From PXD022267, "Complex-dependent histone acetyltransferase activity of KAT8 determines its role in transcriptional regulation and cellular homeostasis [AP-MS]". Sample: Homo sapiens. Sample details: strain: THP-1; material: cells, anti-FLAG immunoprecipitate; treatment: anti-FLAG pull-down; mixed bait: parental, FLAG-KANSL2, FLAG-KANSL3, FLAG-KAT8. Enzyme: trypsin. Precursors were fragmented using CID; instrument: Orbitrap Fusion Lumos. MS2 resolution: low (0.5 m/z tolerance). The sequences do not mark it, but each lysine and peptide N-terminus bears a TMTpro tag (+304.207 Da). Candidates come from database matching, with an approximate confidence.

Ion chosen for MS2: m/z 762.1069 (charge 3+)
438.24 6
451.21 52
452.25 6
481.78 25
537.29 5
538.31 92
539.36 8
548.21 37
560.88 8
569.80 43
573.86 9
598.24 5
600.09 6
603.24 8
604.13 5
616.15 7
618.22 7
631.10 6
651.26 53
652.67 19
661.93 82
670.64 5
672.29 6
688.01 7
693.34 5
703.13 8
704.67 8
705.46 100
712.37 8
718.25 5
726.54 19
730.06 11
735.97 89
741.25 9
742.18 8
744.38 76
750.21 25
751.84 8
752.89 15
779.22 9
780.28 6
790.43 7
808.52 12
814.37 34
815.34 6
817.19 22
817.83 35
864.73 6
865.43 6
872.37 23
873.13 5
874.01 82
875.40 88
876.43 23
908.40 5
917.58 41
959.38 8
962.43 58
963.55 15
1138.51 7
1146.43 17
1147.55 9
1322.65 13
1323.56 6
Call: ADLTGISPSPNLYLSK
Probability correct: 0.99
Molecular formula: C91[13C]14H172N20[15N]4O31
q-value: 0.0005
Observed mass: 2283.299 Da
Order not shown by the fragments: A1-T4, G5-I6, P8-S9, P10-L12
Peaks accounted for: 451.21 is y(1) +K, 538.31 is y(2) +S, 651.26 is y(3) +L, 814.37 is y(4) +Y, 1138.51 is y(7) +PNL, 569.80 is y(7)²⁺, 1322.65 is y(9) +PS, 661.93 is y(9)²⁺, 705.46 is y(10)²⁺ +S, 790.43 is y(12)²⁺ +GI, 875.40 is b(6), 962.43 is b(7) +S, 481.78 is b(7)²⁺, 1146.43 is b(9) +PS, 573.86 is b(9)²⁺, 735.97 is b(12)²⁺ +PNL, 817.83 is b(13)²⁺ +Y, 874.01 is b(14)²⁺ +L, 917.58 is b(15)²⁺ +S, 752.89 is y(11)-H2O²⁺, 808.52 is b(13)-H2O²⁺, 908.40 is b(15)-H2O²⁺, 452.25 is y(1)+i, 539.36 is y(2)+i, 815.34 is y(4)+i, 876.43 is b(6)+i, 963.55 is b(7)+i, 1147.55 is b(9)+i, 1323.56 is y(9)+i